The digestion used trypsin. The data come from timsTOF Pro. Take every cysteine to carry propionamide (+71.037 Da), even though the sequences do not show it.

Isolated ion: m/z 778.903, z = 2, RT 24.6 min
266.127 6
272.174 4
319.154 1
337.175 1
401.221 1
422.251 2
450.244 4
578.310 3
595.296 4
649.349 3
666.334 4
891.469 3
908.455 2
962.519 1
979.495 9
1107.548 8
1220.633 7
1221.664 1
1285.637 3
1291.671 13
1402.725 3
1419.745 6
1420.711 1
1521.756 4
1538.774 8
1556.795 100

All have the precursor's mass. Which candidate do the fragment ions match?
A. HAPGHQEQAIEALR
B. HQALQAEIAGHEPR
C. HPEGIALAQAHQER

It is B, HQALQAEIAGHEPR. Matched b and y ions by option: 1 for A, 17 for B and 1 for C.

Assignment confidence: 0.99
Peak identities:
266.127 → b2
272.174 → y2
319.154 → b3-18
401.221 → y3
422.251 → a4
450.244 → b4
578.310 → b5
595.296 → y5
649.349 → b6
666.334 → y6
891.469 → b8
908.455 → y8
962.519 → b9
979.495 → y9
1107.548 → y10
1220.633 → y11
1285.637 → b12
1291.671 → y12
1402.725 → y13-17
1419.745 → y13
1556.795 → parent